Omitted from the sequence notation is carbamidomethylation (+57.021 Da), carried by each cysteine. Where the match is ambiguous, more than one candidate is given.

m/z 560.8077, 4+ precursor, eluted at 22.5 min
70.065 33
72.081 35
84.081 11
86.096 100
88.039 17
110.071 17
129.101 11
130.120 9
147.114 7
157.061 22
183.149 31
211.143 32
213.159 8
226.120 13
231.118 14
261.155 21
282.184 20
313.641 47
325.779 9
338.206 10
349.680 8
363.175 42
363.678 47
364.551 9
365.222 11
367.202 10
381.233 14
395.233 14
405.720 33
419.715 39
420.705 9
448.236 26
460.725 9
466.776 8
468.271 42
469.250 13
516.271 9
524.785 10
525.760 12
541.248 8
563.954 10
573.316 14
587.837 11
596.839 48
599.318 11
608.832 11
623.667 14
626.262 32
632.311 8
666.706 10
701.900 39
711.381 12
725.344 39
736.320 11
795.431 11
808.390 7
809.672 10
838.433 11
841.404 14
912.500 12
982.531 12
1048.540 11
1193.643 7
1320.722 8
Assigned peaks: y1 (147.114) | y2 (261.155) | y6 (711.381) | y7++ (405.720) | y9 (982.531) | y11++ (596.839) | y13++ (701.900) | y13+++ (468.271) | y18+++ (666.706) | b5 (626.262) | b5++ (313.641) | b6 (725.344) | b6++ (363.175) | b7 (838.433) | b7++ (419.715) | b9 (1048.540) | b9++ (524.785) | b10++ (573.316) | b16+++ (599.318) | y1-H2O (129.101) | y11-H2O++ (587.837) | b2-NH3 (226.120) | b9-NH3++ (516.271) | internal IP-CO (183.149) | internal IP (211.143) | internal VI (213.159) | internal PLA (282.184) | Imm-P (70.065) | Imm-V (72.081) | Imm-K-NH3 (84.081) | Imm-L/I (86.096) | Imm-D (88.039) | Imm-H (110.071)
Possible identities: {"NKDMHVIPLPLATVHEALNK": 0.99}
Formula: C100H166N28O28S; Intensity explained: 68%; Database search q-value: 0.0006

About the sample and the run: The peptides result from digestion with trypsin. Precursors were fragmented using CID.